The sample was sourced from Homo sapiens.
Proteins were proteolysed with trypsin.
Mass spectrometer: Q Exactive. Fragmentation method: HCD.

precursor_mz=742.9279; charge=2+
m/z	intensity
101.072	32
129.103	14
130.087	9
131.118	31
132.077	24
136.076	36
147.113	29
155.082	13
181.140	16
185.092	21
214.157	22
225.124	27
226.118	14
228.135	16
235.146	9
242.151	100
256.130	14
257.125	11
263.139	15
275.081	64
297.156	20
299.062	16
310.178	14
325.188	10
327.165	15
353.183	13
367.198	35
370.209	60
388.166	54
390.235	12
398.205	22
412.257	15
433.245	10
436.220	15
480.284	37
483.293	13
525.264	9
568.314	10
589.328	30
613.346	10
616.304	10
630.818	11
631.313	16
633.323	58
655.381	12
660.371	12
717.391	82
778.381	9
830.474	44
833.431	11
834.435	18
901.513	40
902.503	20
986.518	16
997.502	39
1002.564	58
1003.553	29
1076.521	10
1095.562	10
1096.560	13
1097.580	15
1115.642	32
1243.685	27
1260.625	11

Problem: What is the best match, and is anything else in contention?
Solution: IQQLTALGAAQATAK (confident, 99%)

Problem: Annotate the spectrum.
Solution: 101.072: Q immonium | 129.103: y1-18 | 130.087: y1-17 | 147.113: y1 | 214.157: a2 | 225.124: b2-17 | 242.151: b2 | 257.125: internal-QQ | 353.183: b3-17 | 370.209: b3 | 390.235: y4 | 483.293: b4 | 589.328: y6 | 613.346: y13-18^2 | 655.381: b6 | 660.371: y7 | 717.391: y8 | 830.474: y9 | 901.513: y10 | 1002.564: y11 | 1115.642: y12

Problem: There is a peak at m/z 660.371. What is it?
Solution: The ion at m/z 660.371 is y7, corresponding to the last 7 residues (AAQATAK), charge 1+.

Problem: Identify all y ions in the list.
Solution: y1, y4, y6, y7, y8, y9, y10, y11 and y12.

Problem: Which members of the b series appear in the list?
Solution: b2, b3, b4 and b6.